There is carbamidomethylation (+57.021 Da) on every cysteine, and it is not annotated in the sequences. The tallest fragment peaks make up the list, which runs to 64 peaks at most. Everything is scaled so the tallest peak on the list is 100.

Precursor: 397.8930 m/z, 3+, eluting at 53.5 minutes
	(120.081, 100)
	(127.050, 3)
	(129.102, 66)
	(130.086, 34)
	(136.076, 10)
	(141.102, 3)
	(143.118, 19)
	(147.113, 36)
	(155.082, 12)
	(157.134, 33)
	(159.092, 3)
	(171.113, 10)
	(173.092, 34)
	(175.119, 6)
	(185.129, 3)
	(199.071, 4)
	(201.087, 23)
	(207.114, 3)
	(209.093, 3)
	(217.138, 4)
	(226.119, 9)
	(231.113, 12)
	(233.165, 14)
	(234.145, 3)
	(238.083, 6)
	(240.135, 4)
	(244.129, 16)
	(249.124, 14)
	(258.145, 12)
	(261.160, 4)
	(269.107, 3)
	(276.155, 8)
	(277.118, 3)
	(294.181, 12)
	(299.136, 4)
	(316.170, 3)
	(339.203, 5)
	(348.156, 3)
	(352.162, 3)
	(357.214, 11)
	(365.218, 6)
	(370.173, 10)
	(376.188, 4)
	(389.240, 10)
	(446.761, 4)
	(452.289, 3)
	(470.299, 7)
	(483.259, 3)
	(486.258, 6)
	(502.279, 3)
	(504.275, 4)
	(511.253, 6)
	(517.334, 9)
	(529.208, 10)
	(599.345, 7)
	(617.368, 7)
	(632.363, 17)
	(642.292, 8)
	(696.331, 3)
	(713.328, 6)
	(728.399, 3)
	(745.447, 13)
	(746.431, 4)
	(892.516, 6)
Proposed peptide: VAEFLDKIEK (prob. 0.99)
Monoisotopic mass: 1190.6547 Da; Precursor mass error: +2.1 ppm; Cleavages seen: 8 of 9; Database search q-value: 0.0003; From protein: Hydrolase, alpha/beta fold family (TDE_0343, Q73QV0); Taxon: Treponema denticola
Ions assigned:
	(120.081, 100) "imm F"
	(127.050, 3) "none"
	(129.102, 66) "y(1)-H2O"
	(130.086, 34) "y(1)-NH3"
	(136.076, 10) "none"
	(141.102, 3) "none"
	(143.118, 19) "a(2)"
	(147.113, 36) "y(1)"
	(155.082, 12) "none"
	(157.134, 33) "none"
	(159.092, 3) "none"
	(171.113, 10) "b(2)"
	(173.092, 34) "none"
	(175.119, 6) "none"
	(185.129, 3) "none"
	(199.071, 4) "none"
	(201.087, 23) "none"
	(207.114, 3) "none"
	(209.093, 3) "none"
	(217.138, 4) "none"
	(226.119, 9) "none"
	(231.113, 12) "none"
	(233.165, 14) "none"
	(234.145, 3) "none"
	(238.083, 6) "none"
	(240.135, 4) "none"
	(244.129, 16) "none"
	(249.124, 14) "none"
	(258.145, 12) "y(2)-H2O"
	(261.160, 4) "none"
	(269.107, 3) "none"
	(276.155, 8) "y(2)"
	(277.118, 3) "none"
	(294.181, 12) "none"
	(299.136, 4) "none"
	(316.170, 3) "none"
	(339.203, 5) "none"
	(348.156, 3) "int(AEF)"
	(352.162, 3) "none"
	(357.214, 11) "int(LDK)"
	(365.218, 6) "none"
	(370.173, 10) "none"
	(376.188, 4) "int(FLD)"
	(389.240, 10) "y(3)"
	(446.761, 4) "y(7)^2+"
	(452.289, 3) "none"
	(470.299, 7) "int(LDKI)"
	(483.259, 3) "none"
	(486.258, 6) "int(DKIE)"
	(502.279, 3) "y(8)-H2O^2+"
	(504.275, 4) "none"
	(511.253, 6) "none"
	(517.334, 9) "y(4)"
	(529.208, 10) "none"
	(599.345, 7) "none"
	(617.368, 7) "none"
	(632.363, 17) "y(5)"
	(642.292, 8) "none"
	(696.331, 3) "none"
	(713.328, 6) "none"
	(728.399, 3) "none"
	(745.447, 13) "y(6)"
	(746.431, 4) "none"
	(892.516, 6) "y(7)"

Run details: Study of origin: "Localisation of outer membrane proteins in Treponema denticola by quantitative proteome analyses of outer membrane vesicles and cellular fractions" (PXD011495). Source species: Treponema denticola ATCC 35405. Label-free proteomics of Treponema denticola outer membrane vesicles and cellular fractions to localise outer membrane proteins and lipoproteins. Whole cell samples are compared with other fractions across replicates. The sample: strain: ATCC 35405. Digest: trypsin. The spectra come from Q Exactive, and fragmentation was by HCD.